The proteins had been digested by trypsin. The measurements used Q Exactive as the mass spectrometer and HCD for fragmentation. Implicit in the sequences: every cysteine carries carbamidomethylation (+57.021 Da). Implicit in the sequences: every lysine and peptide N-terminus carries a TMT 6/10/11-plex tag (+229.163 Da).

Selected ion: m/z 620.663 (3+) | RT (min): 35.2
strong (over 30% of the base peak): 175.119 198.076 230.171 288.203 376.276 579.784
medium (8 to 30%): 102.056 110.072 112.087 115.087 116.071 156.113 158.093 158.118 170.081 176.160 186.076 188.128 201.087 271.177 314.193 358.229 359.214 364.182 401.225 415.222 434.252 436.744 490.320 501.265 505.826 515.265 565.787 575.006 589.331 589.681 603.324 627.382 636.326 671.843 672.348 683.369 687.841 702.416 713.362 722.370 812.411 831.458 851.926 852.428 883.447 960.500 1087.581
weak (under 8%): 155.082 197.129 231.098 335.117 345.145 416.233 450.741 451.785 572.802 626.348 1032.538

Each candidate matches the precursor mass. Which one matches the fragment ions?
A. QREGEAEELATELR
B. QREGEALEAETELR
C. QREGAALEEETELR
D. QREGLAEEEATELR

A
b and y ion matches: 15 for A, 8 for B, 5 for C and 7 for D.

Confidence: very strong, 99%
Fragment matches:
288.203: y(2)
230.171: intact tag
175.119: y(1)
579.784: b(8)^2+
102.056: imm. E
636.326: b(9)^2+
589.331: y(5)
158.093: y(1)-17
415.222: b(5)^2+
672.348: b(10)^2+ iso1
713.362: b(11)-18^2+
271.177: y(2)-17
515.265: b(7)^2+
812.411: b(5)-17
671.843: b(10)^2+
702.416: y(6)
501.265: y(4)-17
112.087: imm. R-17
201.087: int(EA)
831.458: y(7)
683.369: b(4)-17
883.447: b(6)-17
358.229: b(1)
960.500: y(8)
722.370: b(11)^2+
231.098: int(TE)
626.348: b(3)-17
450.741: b(6)^2+
416.233: y(7)^2+